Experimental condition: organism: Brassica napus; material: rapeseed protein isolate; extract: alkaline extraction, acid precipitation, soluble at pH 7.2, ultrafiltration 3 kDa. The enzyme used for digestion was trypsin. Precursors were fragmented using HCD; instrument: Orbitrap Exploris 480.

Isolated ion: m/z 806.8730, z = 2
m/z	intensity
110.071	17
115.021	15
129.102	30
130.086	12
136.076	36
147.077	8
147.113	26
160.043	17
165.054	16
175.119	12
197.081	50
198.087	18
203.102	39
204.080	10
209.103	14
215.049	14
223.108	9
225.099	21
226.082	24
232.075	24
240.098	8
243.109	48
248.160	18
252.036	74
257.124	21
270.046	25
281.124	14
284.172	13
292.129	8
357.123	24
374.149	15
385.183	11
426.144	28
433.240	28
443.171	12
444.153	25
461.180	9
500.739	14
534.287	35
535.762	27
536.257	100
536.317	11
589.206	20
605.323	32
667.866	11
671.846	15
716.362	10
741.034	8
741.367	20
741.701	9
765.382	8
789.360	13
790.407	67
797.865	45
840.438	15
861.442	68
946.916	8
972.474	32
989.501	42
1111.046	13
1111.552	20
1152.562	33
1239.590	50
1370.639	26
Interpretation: QNMSYQAGQATGQTK, 0.99
PTMs: none; Calculated monoisotopic mass: 1611.7311 Da; Bond coverage: 11 of 14; Neutral mass: 1611.731 Da; Residues the ladder does not order: Q1-N2, G8-Q9, G12-Q13
Peak identities:
y_9: 861.442
y_8: 790.407
y_12: 1239.590
b_2: 243.109
prec-18^2: 797.865
y_10: 989.501
imm Y: 136.076
y_5: 534.287
y_11: 1152.562
y_10-17: 972.474
y_6: 605.323
y_1-18: 129.102
y_4: 433.240
y_13: 1370.639
y_1: 147.113
b_4-17: 444.153
b_3-17: 357.123
b_2-17: 226.082
int QAG: 257.124
b_2-18: 225.099
y_2: 248.160
b_3: 374.149
y_1-17: 130.086
b_4-18: 443.171
int QAGQ: 385.183
y_7-17: 716.362
b_4: 461.180
int YQ: 292.129